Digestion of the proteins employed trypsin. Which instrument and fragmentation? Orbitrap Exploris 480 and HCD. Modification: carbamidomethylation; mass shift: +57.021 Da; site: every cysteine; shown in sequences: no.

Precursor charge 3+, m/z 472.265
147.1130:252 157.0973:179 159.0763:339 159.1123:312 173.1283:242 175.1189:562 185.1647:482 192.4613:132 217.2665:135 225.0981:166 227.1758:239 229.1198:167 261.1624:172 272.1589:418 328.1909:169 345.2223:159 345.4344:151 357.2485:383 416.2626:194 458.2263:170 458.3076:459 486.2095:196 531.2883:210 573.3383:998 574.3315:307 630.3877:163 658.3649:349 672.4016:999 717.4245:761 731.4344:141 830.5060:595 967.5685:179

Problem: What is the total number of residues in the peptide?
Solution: 13 residues.

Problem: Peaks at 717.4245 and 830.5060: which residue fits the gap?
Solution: Taking the difference yields 113.0815, in agreement with leucine or isoleucine (L/I), residue mass 113.0841.

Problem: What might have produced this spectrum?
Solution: VGGFSHLSTLIQR (0.99)

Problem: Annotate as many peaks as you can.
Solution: 157.0973 -> b2 | 175.1189 -> y1 | 416.2626 -> y3 | 630.3877 -> y5 | 658.3649 -> y12 2+ | 717.4245 -> y6 | 830.5060 -> y7 | 967.5685 -> y8